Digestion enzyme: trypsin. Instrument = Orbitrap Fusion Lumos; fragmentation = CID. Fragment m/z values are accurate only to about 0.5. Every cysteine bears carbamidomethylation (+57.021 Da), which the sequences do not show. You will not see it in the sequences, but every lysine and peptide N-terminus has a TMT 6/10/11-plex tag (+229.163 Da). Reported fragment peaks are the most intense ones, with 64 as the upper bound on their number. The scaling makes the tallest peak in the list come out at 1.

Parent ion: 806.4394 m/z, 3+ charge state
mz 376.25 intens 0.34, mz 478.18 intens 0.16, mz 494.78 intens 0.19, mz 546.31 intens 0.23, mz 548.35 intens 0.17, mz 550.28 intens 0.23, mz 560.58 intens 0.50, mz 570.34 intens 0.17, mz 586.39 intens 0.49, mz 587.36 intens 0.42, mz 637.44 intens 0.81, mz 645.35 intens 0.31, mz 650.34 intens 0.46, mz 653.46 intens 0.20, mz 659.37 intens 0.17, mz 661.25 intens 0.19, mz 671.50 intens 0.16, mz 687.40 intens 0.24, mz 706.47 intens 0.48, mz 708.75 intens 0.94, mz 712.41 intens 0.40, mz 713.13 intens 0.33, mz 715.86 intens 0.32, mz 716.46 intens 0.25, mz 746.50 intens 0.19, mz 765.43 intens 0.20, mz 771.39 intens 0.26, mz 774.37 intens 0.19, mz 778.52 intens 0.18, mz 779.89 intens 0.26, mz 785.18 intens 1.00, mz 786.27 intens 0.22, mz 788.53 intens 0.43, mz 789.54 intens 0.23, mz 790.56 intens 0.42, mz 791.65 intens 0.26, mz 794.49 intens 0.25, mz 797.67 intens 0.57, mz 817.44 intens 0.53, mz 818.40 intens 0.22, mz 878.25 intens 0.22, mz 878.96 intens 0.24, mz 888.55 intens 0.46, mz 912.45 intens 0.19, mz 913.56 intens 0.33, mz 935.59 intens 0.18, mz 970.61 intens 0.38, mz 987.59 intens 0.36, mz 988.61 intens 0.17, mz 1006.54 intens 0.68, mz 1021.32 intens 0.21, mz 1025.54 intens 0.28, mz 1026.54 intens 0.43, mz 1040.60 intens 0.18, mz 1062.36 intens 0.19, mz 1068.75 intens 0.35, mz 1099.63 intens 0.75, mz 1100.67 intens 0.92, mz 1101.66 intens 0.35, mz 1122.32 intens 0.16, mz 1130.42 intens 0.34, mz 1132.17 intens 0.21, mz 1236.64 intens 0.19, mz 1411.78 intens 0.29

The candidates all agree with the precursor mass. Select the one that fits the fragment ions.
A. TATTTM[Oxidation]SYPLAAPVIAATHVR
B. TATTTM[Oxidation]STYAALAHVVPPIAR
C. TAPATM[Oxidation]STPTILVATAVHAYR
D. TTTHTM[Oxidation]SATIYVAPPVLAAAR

C fits best. Matching b and y ions: 1 for A, 4 for B, 14 for C and 6 for D.

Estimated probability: 99%
Peak identities:
546.31 y4
645.35 y5 +V
716.46 y6 +A
817.44 y7 +T
888.55 y8 +A
987.59 y9 +V
1100.67 y10 +L
1411.78 y13 +PTI
706.47 y13^2+
570.34 b4
671.50 b5 +T
1006.54 b8 +M[Oxidation]ST
659.37 b11^2+ +PTI
715.86 b12^2+ +L
765.43 b13^2+ +V
1040.60 b19^2+
1122.32 b20^2+ +Y
653.46 b5-18
878.25 b16-18^2+
988.61 y9 isotope
1101.66 y10 isotope